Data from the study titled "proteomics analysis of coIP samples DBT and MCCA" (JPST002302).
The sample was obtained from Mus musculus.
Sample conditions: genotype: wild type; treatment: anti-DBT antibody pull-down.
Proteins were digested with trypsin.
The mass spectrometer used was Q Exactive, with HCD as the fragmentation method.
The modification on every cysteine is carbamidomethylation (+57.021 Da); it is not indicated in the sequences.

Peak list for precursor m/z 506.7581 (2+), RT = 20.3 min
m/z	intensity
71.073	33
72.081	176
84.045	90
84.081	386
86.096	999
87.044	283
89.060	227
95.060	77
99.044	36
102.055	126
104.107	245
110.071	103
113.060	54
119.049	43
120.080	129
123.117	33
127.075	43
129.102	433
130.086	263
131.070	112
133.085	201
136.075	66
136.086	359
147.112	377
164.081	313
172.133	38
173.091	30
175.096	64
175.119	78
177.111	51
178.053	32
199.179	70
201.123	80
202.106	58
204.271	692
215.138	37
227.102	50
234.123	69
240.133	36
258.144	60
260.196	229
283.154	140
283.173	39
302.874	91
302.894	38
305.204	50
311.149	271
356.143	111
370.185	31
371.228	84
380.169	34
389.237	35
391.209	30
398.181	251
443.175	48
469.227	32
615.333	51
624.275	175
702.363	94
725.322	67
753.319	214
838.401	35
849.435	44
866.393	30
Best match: [+26.0157]-HFSPEELK 0.85
Calculated monoisotopic mass: 1011.5025 Da
Precursor error: -0.9 ppm
Intensity explained: 63%
Bonds covered: 6 of 7
Protein's organism: Mus musculus
Precursor neutral mass: 1011.502 Da
Fragment assignments: imm. E-H2O (84.045) | imm. K-NH3 (84.081) | imm. L/I (86.096) | imm. E (102.055) | imm. H (110.071) | imm. F (120.080) | y1-H2O (129.102) | y1-NH3 (130.086) | a1 (136.086) | y1 (147.112) | b1 (164.081) | PE internal (227.102) | y2 (260.196) | a2 (283.154) | b2 (311.149) | PEE internal (356.143) | a3 (370.185) | y3-H2O (371.228) | b3-H2O (380.169) | y3 (389.237) | b3 (398.181) | SPEE internal (443.175) | PEEL internal (469.227) | y5 (615.333) | b5 (624.275) | y6 (702.363) | a6 (725.322) | b6 (753.319) | a7 (838.401) | y7 (849.435) | b7 (866.393)